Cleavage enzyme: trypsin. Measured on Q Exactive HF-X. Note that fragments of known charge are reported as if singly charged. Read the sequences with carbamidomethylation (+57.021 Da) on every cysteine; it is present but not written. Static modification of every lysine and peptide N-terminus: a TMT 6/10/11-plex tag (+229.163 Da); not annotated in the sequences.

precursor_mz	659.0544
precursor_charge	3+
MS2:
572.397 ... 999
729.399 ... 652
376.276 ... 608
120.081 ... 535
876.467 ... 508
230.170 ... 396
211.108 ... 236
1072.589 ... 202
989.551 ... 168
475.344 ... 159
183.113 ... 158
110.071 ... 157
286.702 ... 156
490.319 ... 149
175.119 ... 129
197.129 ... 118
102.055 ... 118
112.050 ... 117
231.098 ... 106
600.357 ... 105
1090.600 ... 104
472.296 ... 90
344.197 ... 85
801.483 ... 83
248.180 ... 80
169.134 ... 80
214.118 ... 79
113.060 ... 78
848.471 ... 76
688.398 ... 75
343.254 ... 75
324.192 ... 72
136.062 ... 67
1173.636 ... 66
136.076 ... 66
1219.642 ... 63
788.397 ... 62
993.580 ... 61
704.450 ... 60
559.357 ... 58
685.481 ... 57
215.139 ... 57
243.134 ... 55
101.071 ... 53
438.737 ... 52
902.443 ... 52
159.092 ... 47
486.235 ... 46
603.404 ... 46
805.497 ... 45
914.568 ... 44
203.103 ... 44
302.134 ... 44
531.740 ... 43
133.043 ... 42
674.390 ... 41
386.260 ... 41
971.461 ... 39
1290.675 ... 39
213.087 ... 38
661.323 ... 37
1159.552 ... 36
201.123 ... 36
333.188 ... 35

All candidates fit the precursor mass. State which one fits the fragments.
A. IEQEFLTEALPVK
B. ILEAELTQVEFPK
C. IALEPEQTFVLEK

A = IEQEFLTEALPVK. The b and y ion matches total 14 for A, 2 for B and 2 for C.

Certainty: near certain, 99%
Peak assignments: {"376.276": "y1 +K", "475.344": "y2 +V", "572.397": "y3 +P", "286.702": "y3++", "685.481": "y4 +L", "343.254": "b1 +I", "472.296": "b2 +E", "600.357": "b3 +Q", "729.399": "b4 +E", "876.467": "b5 +F", "989.551": "b6 +L", "1090.600": "b7 +T", "1219.642": "b8 +E", "1290.675": "b9 +A", "1072.589": "b7-H2O", "848.471": "a5", "169.134": "internal-PV-CO", "197.129": "internal-PV", "203.103": "internal-TE-CO", "213.087": "internal-TE-H2O", "215.139": "internal-LT", "231.098": "internal-TE", "302.134": "internal-TEA", "101.071": "immonium Q", "102.055": "immonium E", "120.081": "immonium F", "230.170": "cleaved tag"}